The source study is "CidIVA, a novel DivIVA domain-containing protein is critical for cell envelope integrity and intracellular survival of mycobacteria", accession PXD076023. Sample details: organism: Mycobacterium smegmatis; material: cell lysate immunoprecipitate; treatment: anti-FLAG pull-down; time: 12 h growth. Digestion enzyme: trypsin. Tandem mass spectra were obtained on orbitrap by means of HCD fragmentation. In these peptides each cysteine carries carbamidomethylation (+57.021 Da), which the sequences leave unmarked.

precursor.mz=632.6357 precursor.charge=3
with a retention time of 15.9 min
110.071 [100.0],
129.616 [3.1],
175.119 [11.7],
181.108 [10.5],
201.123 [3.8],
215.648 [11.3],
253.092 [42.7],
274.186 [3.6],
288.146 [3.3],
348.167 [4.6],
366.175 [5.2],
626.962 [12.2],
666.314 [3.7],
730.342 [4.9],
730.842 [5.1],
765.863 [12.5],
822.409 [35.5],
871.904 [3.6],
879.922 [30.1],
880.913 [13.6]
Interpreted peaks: [(110.071, "H immonium"), (175.119, "y1"), (215.648, "y3++"), (253.092, "b2"), (274.186, "y2"), (348.167, "b3-H2O"), (366.175, "b3"), (626.962, "parent-NH3+++"), (666.314, "y12++"), (730.342, "y13++"), (730.842, "y13++ isotope"), (765.863, "y14++"), (822.409, "y15++"), (879.922, "y16++")]
Candidate: HDLAQNSNSASEPDRVR
Reliability: very high, 99%
Formula: C75H122N28O30; Cleavages seen: 8 of 16; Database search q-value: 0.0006; Neutral mass: 1894.885 Da; Residues the ladder does not order: N6-D14